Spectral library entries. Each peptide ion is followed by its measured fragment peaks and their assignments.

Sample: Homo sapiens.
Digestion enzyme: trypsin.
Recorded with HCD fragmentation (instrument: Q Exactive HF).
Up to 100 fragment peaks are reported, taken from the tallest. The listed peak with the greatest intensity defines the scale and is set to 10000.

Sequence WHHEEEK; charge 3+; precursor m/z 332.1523
70.066 | 8292
72.081 | 1490
74.061 | 4294 (y1++)
74.072 | 520
84.045 | 3426 (immonium E-H2O)
84.081 | 10000 (immonium K-NH3)
85.065 | 447
86.097 | 9602
87.056 | 582
101.071 | 439
102.055 | 4373 (immonium E)
110.072 | 6538 (immonium H)
112.087 | 2606
114.102 | 513
115.087 | 646
116.071 | 515
120.081 | 928
127.086 | 750
129.066 | 750
129.102 | 6894 (y1-H2O)
130.066 | 1738 (y2-NH3++)
130.086 | 3403 (y1-NH3)
132.081 | 2934
136.076 | 560
142.123 | 1010
147.113 | 4555 (y1)
157.134 | 593
158.093 | 885
159.092 | 5390 (immonium W)
170.060 | 4983
171.077 | 523
171.113 | 593
175.119 | 5390
187.145 | 1617
205.473 | 719
208.595 | 724
215.140 | 763
216.098 | 546
218.150 | 580
221.104 | 662
222.592 | 805
240.135 | 846
241.082 | 511
258.099 | 538
258.145 | 1519 (y2-H2O)
267.110 | 621
267.175 | 1024
269.149 | 578
275.125 | 1605
276.158 | 997 (y2)
286.665 | 456
287.116 | 840
291.144 | 1064
292.669 | 439
309.189 | 1834
309.692 | 2595
313.683 | 549
314.186 | 1704
314.677 | 748
315.197 | 639
320.471 | 940
322.191 | 1257
322.690 | 5568
324.148 | 613 (b2)
326.475 | 3722 (prec-NH3+++)
336.155 | 730 (y5++)
337.640 | 518
341.668 | 649
351.636 | 1077
387.188 | 811 (y3-H2O)
390.195 | 966
404.683 | 3068 (y6++)
405.192 | 975 (y3)
407.154 | 452
409.228 | 1257
415.666 | 473 (b6-H2O++)
416.179 | 1085
423.672 | 453
424.676 | 518 (b6++)
425.166 | 744
427.281 | 608
428.284 | 813
429.282 | 1429
444.174 | 826
444.232 | 428
487.282 | 547
488.275 | 727
505.288 | 1154
516.233 | 499 (y4-H2O)
525.196 | 520 (internal-HEEE)
533.211 | 489 (internal-HHEE)
534.240 | 592 (y4)
543.325 | 993
549.265 | 558
573.221 | 927
577.274 | 770
581.278 | 572
671.301 | 942 (y5)
682.329 | 767
702.263 | 521
Confidence: 99%

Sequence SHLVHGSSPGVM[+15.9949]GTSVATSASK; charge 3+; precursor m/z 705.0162
147.113 | 1074 (y1)
155.081 | 881 (internal-PG)
158.092 | 628
175.119 | 1281
205.064 | 889 (internal-M[+15.9949]G)
205.462 | 889
205.481 | 666
213.964 | 447
218.150 | 1203
225.099 | 2653 (b2)
234.145 | 1088 (y2)
239.619 | 378
254.151 | 470 (internal-PGV)
303.404 | 892
305.182 | 603 (y3)
338.184 | 1963 (b3)
359.168 | 1666
374.120 | 1713
392.215 | 1577 (y4)
394.198 | 921 (b8-H2O++)
403.199 | 837 (b8++)
437.248 | 1148 (b4)
446.201 | 845
455.107 | 541
460.212 | 1136
480.240 | 5116 (b10++)
488.207 | 1766
493.263 | 2078 (y5)
506.781 | 504
515.777 | 2256
519.244 | 699 (y11-H2O++)
529.774 | 2688 (b11++)
546.311 | 482 (a5)
559.255 | 426 (internal-PGVM[+15.9949]GT)
564.301 | 2608 (y6)
565.295 | 845
572.289 | 501
574.315 | 1200 (b5)
576.312 | 3696
588.278 | 903
603.292 | 1766 (b12++)
641.403 | 5263
645.819 | 788 (y14-H2O++)
646.314 | 825 (y14-NH3++)
654.824 | 3547 (y14++)
663.360 | 1754 (y7)
670.321 | 576
675.340 | 678
682.328 | 677 (b14++)
683.667 | 783
684.012 | 714
687.341 | 10000
688.332 | 3291
695.834 | 946
696.331 | 976
696.823 | 755
717.490 | 483
718.359 | 892 (b7)
750.395 | 3892 (y8)
769.364 | 881
775.079 | 649
787.388 | 2705 (b8-H2O)
805.394 | 2750 (b8)
851.448 | 1554 (y9)
890.445 | 975 (y10-H2O)
908.470 | 7116 (y10)
959.475 | 3397 (b10)
961.455 | 574
973.475 | 587
991.509 | 2123 (y11-CH4SO)
992.494 | 671
1030.531 | 753
1031.562 | 640
1037.489 | 697 (y11-H2O)
1055.506 | 3325 (y11)
1057.486 | 534
1058.532 | 3963 (b11)
2018.153 | 535
Confidence: 99%

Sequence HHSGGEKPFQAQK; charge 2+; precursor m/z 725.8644
110.072 | 5193 (immonium H)
129.103 | 1163 (y1-H2O)
130.087 | 312 (y1-NH3)
147.113 | 682 (y1)
175.119 | 865
200.104 | 267 (internal-QA)
202.109 | 542
217.134 | 204
225.097 | 775 (internal-HS)
240.134 | 225
247.131 | 1296 (a2)
257.162 | 417 (y2-H2O)
258.099 | 4098
258.144 | 685 (y2-NH3)
275.125 | 9981 (b2)
275.173 | 545 (y2)
303.392 | 861
314.136 | 1880
326.137 | 360
344.149 | 402 (b3-H2O)
346.209 | 1560 (y3)
362.158 | 706 (b3)
373.190 | 602 (internal-PFQ)
444.226 | 495 (internal-PFQA)
467.170 | 204
468.189 | 425
474.269 | 557 (y4)
520.253 | 196
522.245 | 216
528.773 | 222
551.220 | 375
552.230 | 275
553.265 | 417 (b10++)
572.288 | 306 (internal-PFQAQ)
575.782 | 209
580.274 | 202 (b11-NH3++)
584.290 | 315
588.790 | 1085 (b11++)
593.278 | 329
596.281 | 576
597.300 | 529
605.244 | 659 (b6)
611.829 | 712
627.251 | 253
630.818 | 244
635.792 | 329
639.815 | 332
643.810 | 293 (b12-H2O++)
644.298 | 870 (b12-NH3++)
645.249 | 388
648.329 | 2011 (y12-H2O++)
652.809 | 1119 (b12++)
657.333 | 6736 (y12++)
661.332 | 228
661.824 | 537
662.314 | 719
664.827 | 234
665.296 | 425
668.786 | 206
672.837 | 890
681.352 | 209
682.303 | 226
687.270 | 576
688.336 | 589
690.295 | 541
696.340 | 328
699.341 | 621
700.377 | 242
701.372 | 306 (y6-NH3)
703.338 | 289
705.278 | 4284
706.367 | 1538
707.335 | 661
707.862 | 404
708.350 | 3235
716.859 | 3317 (prec-H2O++)
717.848 | 688
718.389 | 3713 (y6)
733.338 | 1332 (b7)
815.410 | 296
831.401 | 614
846.485 | 1033 (y7)
902.446 | 466
964.502 | 366
968.461 | 276
977.467 | 370 (b9)
1030.503 | 546
1032.554 | 454 (y9)
1039.510 | 241
1048.518 | 397
1072.558 | 312 (y10-NH3)
1089.567 | 3023 (y10)
1105.522 | 808 (b10)
1106.539 | 440
1141.558 | 313
1158.588 | 788 (y11-H2O)
1159.576 | 959 (y11-NH3)
1176.601 | 10000 (y11)
1304.637 | 213
1313.670 | 900 (y12)
Confidence: 99%

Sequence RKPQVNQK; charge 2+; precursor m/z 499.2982
70.066 | 2972 (immonium P)
72.082 | 2212 (immonium V)
84.045 | 936 (immonium Q-NH3)
84.081 | 4684 (immonium K-NH3)
86.097 | 532
101.072 | 1056 (immonium Q)
101.108 | 434 (immonium K)
102.055 | 1234
110.072 | 4986
112.087 | 1107 (immonium R-NH3)
115.087 | 628
129.102 | 10000 (y1-H2O)
130.086 | 2267 (y1-NH3)
147.113 | 4780 (y1)
157.109 | 890
175.119 | 3316
195.114 | 507
205.462 | 848
224.114 | 826
226.119 | 472
234.099 | 1448
239.151 | 523
240.135 | 1423
243.110 | 460
252.109 | 2699
257.162 | 844 (y2-H2O)
258.145 | 2750 (y2-NH3)
268.178 | 672 (b2-NH3)
275.172 | 896 (y2)
276.156 | 760
285.204 | 1880 (b2)
291.199 | 574
305.196 | 445 (b5++)
309.133 | 1007
327.168 | 497
331.171 | 1908
333.711 | 869
340.160 | 567
345.190 | 493
353.705 | 552 (b6-NH3++)
354.217 | 1088 (internal-KPQ)
355.164 | 929
362.217 | 978 (b6++)
363.191 | 425
370.732 | 1937
372.190 | 645 (y3-NH3)
380.167 | 806
389.217 | 1613 (y3)
409.222 | 519
411.198 | 548
412.250 | 508
417.735 | 979 (b7-NH3++)
424.199 | 416
426.247 | 1391 (b7++)
435.253 | 960
435.746 | 1012
442.217 | 4185
443.201 | 457
451.206 | 996
453.211 | 880
460.241 | 2255
467.238 | 572
467.736 | 1643
476.288 | 548
477.218 | 463
477.788 | 411
481.244 | 540
481.723 | 1026
481.786 | 527
482.280 | 2088
488.286 | 549 (y4)
489.770 | 1968
490.294 | 3985 (prec-H2O++)
490.789 | 9487 (prec-NH3++)
510.314 | 1575 (b4)
520.229 | 657
538.235 | 1442
547.271 | 701
581.388 | 2664 (a5)
609.384 | 2322 (b5)
618.304 | 1087
626.406 | 448
644.301 | 984
665.411 | 1373
666.413 | 2571
689.349 | 926
704.314 | 439
706.409 | 478
713.395 | 1189 (y6)
723.425 | 3652 (b6)
739.390 | 451
746.368 | 4247
751.304 | 408
822.469 | 1555
823.486 | 1029
824.475 | 707
834.467 | 485 (b7-NH3)
851.496 | 1543
852.488 | 1123
869.488 | 795
Confidence: 99%